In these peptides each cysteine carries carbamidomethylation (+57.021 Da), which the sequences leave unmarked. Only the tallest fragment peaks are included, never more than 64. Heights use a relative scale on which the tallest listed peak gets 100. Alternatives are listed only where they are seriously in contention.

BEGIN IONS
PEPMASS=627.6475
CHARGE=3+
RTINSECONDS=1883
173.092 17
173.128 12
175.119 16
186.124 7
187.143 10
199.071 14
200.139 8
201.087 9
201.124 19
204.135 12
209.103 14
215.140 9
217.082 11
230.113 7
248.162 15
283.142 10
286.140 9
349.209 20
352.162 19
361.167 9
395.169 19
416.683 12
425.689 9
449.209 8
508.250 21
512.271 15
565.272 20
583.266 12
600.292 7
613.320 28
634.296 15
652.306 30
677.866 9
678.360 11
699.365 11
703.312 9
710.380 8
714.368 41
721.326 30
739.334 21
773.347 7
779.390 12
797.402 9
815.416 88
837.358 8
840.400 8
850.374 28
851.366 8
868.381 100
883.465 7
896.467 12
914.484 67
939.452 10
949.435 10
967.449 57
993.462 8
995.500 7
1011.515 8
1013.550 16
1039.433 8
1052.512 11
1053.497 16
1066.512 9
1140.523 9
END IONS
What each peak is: none
ID: none found
Measured neutral mass: 1879.921 Da

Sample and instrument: Sample details: organism: Meandrina meandrites; material: coral nubbin (tissue with skeleton). The enzyme used for digestion was trypsin. Instrument used: Orbitrap Fusion Lumos.